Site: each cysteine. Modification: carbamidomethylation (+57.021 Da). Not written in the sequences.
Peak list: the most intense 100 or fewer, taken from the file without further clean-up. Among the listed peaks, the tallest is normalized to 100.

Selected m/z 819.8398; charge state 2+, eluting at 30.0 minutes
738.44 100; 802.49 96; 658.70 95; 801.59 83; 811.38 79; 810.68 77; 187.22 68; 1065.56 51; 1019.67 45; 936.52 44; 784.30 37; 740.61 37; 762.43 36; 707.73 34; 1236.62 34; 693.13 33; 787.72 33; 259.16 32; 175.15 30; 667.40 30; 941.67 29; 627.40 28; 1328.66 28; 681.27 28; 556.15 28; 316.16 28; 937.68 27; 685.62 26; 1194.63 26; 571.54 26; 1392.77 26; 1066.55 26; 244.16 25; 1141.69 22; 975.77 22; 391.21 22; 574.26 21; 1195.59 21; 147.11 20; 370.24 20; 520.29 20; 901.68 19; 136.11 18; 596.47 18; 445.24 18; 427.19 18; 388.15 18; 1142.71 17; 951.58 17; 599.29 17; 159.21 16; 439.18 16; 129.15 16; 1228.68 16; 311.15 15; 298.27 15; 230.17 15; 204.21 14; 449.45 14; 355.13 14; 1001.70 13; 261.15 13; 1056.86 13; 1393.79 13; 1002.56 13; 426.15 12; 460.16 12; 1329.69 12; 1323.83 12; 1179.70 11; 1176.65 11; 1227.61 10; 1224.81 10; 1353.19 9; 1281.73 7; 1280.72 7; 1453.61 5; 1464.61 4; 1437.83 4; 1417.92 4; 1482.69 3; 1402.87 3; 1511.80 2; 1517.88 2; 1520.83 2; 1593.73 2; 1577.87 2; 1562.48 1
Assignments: 147.11 -> y1, 391.21 -> y3, 520.29 -> y4, 667.40 -> y5, 738.44 -> y6, 936.52 -> y8, 1065.56 -> y9, 1194.63 -> y10, 1323.83 -> y11, 187.22 -> b2, 316.16 -> b3, 445.24 -> b4, 574.26 -> b5, 802.49 -> b7, 129.15 -> y1-18, 244.16 -> y2-18, 1176.65 -> y10-18, 298.27 -> b3-18, 427.19 -> b4-18, 159.21 -> a2, 1464.61 -> a13, 810.68 -> p-18^2, 937.68 -> y8 iso1, 1066.55 -> y9 iso1, 1195.59 -> y10 iso1
Rank 1: GEEEEEVVAM(ox)EEDK (firm, 99%)
Modifications: oxidation on M10
Molecular formula: C65H103N15O32S
Mass error: +2.2 ppm
Cleavages seen: 11 of 13
Protein's organism: Arabidopsis thaliana

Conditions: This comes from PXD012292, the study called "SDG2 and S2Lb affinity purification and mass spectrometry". Sample source (organism): Arabidopsis thaliana. The sample: material: seedlings; time: 10 days old. The enzyme used for digestion was trypsin. The instrument was Orbitrap Fusion. The fragment scans are low resolution (about ±0.5 m/z).